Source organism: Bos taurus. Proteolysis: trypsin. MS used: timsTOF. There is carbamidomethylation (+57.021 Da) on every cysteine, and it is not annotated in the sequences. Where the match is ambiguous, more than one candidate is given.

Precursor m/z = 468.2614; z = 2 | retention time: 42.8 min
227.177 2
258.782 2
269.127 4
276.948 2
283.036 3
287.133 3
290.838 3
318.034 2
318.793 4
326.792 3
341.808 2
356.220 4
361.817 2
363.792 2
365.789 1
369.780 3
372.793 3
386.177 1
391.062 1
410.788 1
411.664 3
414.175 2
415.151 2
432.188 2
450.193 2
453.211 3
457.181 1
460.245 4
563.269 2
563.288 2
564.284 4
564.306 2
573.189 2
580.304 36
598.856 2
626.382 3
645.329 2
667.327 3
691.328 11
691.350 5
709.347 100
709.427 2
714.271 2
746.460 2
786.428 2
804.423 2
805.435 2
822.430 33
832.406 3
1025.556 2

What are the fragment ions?
580.304: y4
709.347: y5 +E
822.430: y6 +L
227.177: b2 +LL
356.220: b3 +E
287.133: y2-NH3
450.193: y3-NH3
563.288: y4-NH3
691.350: y5-H2O
804.423: y6-H2O

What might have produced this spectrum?
LLELYER
ID confidence: 0.95
Also possible: none close

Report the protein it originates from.
ATP-binding cassette sub-family F member 2 (ABCF2, Q2KJA2), residues 191 to 197.